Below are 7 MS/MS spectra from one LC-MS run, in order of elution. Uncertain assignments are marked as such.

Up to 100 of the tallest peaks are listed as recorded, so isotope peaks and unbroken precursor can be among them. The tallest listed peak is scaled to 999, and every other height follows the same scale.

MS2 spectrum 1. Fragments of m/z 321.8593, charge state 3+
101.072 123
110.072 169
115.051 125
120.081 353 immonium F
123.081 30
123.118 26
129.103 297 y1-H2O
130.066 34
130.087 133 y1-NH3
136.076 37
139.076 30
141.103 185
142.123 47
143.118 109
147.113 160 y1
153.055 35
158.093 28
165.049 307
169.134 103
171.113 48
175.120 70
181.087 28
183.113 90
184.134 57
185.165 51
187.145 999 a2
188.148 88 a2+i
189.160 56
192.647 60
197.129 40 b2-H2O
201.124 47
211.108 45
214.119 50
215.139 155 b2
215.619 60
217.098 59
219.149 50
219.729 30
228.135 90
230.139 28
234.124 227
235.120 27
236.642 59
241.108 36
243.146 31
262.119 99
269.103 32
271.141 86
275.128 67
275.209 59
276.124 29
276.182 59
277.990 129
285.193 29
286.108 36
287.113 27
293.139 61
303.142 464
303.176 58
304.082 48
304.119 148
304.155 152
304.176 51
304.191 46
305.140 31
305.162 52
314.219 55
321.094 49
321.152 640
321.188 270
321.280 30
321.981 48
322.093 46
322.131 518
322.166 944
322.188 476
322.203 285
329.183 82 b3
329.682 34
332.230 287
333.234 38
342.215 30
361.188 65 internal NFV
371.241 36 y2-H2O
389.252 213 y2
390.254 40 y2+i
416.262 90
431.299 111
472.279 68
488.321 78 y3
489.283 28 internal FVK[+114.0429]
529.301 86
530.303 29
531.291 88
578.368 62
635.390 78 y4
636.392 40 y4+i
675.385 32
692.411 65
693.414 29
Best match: TLNFVK[+114.0429]K (0.80)
Neutral mass: 962.556 Da

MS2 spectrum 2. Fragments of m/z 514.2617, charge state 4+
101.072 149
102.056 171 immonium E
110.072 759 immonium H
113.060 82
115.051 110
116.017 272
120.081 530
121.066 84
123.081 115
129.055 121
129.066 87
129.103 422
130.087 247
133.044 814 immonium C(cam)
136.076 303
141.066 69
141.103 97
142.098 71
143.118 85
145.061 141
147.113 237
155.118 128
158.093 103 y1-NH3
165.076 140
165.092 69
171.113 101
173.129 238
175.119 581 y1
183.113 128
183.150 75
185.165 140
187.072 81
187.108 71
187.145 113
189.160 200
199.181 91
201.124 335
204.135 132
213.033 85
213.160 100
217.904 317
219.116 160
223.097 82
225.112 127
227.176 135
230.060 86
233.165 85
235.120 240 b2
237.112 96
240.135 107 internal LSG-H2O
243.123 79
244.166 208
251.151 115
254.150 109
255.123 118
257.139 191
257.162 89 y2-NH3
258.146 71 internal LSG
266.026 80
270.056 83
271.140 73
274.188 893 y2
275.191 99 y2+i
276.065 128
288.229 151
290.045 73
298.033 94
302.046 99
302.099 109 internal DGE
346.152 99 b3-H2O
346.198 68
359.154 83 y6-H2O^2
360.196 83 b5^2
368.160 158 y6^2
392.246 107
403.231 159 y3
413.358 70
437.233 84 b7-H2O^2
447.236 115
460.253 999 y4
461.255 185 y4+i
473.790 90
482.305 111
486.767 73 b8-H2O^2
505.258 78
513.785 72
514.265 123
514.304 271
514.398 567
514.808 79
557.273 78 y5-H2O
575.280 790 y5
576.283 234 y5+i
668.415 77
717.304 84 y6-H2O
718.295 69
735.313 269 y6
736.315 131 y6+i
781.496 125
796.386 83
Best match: HPEK[+114.0429]LATVLSGAC[+57.0215]DGEVR as its M+1 isotope (0.90)
Neutral mass: 2053.018 Da (M+1 peak)

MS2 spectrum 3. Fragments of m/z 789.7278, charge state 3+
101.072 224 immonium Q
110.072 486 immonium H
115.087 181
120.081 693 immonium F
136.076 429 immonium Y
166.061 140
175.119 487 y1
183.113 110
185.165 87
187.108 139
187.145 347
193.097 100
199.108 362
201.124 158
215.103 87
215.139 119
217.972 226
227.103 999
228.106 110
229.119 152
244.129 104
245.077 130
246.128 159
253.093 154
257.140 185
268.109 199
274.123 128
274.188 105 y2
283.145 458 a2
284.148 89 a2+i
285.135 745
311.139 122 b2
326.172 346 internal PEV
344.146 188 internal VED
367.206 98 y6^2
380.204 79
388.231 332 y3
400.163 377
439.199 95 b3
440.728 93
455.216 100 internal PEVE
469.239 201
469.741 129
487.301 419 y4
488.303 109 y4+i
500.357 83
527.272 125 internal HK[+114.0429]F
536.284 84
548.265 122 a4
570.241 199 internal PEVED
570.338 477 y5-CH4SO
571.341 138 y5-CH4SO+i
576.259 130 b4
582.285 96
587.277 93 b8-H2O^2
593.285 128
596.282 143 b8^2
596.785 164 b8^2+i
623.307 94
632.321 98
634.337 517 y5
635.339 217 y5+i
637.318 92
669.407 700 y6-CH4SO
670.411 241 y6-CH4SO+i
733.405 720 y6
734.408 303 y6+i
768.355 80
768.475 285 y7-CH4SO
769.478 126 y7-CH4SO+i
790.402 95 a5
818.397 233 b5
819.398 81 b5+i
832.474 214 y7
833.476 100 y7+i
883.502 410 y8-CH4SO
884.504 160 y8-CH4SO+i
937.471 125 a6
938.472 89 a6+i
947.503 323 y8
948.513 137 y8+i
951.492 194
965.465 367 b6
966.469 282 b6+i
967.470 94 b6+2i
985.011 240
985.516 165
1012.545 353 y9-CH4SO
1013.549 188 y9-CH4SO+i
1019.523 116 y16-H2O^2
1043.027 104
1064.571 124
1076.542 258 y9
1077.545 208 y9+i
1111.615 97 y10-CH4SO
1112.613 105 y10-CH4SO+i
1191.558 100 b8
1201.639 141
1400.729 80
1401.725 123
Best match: FYQHK[+114.0429]FPEVEDVVM[+15.9949]VNVR as its M+1 isotope (0.99)
Neutral mass: 2366.162 Da (M+1 peak)

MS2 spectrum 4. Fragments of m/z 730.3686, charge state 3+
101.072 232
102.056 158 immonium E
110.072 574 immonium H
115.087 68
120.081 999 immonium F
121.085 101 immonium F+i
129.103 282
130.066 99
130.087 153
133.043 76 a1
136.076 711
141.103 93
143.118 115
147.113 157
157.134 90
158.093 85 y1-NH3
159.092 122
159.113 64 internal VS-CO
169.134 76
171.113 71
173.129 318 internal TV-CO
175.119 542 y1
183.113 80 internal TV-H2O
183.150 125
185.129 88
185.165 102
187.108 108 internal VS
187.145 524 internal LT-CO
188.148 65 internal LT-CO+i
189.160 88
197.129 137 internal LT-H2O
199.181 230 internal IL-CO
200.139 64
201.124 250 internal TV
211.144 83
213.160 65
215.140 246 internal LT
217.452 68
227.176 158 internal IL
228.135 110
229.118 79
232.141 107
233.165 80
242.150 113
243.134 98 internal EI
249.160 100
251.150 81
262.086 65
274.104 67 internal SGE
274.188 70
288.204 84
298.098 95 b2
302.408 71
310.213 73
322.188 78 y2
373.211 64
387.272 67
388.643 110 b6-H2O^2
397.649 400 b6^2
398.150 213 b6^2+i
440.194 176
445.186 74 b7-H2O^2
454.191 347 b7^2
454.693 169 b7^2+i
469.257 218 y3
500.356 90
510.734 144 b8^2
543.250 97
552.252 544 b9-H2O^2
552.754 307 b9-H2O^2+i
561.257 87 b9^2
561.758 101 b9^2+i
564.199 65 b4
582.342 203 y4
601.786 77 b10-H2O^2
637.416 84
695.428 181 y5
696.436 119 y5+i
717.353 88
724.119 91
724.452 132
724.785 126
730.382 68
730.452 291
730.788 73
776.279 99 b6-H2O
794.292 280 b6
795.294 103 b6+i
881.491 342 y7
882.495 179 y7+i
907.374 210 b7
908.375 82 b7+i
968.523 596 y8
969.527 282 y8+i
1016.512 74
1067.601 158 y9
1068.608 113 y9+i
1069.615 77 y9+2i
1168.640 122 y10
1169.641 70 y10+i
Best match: C[+57.0215]HEHTEILTVSGELLFFR as its M+1 isotope (0.99)
Neutral mass: 2188.084 Da (M+1 peak)

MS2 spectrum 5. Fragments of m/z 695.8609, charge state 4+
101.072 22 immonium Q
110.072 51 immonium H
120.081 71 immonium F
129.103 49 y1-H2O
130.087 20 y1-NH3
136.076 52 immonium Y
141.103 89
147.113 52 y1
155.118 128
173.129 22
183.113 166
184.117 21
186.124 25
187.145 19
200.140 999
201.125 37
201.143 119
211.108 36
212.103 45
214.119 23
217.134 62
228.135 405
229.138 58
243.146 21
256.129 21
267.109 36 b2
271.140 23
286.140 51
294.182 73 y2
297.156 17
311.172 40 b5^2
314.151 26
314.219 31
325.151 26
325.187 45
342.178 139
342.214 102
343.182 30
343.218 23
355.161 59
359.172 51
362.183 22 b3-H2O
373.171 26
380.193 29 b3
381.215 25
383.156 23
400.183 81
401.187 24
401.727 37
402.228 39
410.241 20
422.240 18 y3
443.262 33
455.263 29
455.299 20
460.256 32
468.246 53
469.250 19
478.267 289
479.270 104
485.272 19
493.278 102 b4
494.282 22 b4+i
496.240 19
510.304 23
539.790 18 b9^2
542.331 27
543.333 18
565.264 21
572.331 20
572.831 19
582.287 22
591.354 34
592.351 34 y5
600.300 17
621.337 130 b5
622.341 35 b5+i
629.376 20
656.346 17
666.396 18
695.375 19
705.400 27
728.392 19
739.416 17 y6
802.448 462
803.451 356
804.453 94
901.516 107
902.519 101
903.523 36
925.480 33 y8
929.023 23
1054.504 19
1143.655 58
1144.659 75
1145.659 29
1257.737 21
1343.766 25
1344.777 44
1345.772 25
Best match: HELLQPFNVLYEK[+114.0429]EGEFVAQFK as its M+1 isotope (0.99)
Neutral mass: 2779.414 Da (M+1 peak)

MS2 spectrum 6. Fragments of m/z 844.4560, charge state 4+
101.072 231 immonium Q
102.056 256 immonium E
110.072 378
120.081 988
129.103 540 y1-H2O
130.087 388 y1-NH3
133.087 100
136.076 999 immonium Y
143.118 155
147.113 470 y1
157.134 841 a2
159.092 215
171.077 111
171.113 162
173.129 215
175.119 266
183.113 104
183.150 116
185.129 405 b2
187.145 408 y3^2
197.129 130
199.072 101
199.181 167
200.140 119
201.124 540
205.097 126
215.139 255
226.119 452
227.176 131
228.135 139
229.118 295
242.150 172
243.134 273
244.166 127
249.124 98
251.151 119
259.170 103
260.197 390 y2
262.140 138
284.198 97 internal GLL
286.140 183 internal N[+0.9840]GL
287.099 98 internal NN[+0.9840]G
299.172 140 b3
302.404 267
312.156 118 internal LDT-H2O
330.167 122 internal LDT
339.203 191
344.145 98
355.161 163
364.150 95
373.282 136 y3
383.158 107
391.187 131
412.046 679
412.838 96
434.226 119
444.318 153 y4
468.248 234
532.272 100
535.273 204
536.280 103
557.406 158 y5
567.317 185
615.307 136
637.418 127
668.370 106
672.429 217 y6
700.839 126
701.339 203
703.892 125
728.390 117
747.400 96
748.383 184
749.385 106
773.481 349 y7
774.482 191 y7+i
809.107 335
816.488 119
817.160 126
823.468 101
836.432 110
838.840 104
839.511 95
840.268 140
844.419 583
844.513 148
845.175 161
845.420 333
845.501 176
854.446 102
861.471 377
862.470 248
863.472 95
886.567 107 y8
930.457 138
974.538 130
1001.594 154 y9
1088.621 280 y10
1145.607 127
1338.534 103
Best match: AINN[+0.9840]GLLDTYQLK[+114.0429]SLDGLLESDLTDLAILK (0.80)
Neutral mass: 3373.795 Da

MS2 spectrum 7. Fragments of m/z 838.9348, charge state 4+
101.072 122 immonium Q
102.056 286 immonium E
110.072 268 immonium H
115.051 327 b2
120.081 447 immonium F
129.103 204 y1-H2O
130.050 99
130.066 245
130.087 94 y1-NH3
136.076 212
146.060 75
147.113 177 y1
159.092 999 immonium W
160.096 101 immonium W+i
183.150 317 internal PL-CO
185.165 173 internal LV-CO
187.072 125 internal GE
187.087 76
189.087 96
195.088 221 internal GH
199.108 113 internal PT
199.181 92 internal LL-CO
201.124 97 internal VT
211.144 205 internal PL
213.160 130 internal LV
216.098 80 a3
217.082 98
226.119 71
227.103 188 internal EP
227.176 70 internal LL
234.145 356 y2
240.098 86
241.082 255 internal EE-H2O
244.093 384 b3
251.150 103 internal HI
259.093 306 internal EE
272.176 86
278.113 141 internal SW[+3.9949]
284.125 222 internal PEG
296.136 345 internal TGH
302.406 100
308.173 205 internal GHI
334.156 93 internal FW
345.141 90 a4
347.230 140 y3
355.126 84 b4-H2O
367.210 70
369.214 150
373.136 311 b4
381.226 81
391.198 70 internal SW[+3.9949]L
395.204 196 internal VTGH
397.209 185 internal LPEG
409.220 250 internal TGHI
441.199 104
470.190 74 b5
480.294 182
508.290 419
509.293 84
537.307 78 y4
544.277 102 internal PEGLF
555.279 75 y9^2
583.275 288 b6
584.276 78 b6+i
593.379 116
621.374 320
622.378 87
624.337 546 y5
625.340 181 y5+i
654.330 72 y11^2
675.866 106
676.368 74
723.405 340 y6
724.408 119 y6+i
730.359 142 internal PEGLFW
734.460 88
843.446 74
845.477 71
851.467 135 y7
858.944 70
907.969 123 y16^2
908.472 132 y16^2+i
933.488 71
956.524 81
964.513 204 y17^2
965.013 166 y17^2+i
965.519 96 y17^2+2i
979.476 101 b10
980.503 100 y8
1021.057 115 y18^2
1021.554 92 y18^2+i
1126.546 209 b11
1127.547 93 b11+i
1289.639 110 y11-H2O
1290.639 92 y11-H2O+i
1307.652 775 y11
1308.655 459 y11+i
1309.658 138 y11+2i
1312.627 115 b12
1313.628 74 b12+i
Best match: GGEEPLPEGLFWLLVTGHIPTEEQVSW[+3.9949]LSK (0.90)
Neutral mass: 3351.710 Da

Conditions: The sample under study is from Homo sapiens. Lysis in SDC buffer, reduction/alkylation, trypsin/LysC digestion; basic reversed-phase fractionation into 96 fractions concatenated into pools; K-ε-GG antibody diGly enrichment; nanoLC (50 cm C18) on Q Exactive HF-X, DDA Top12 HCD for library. Sample details: strain: U2OS; material: cells; treatment: MG132 (proteasome inhibitor); dose: 10 µM; time: 4 h; medium: DMEM with 10% fetal bovine serum; extract: diGly (K-ε-GG) antibody enrichment; fraction: pool P2. The protein sample was treated with trypsin for digestion. MS/MS fragmentation: HCD.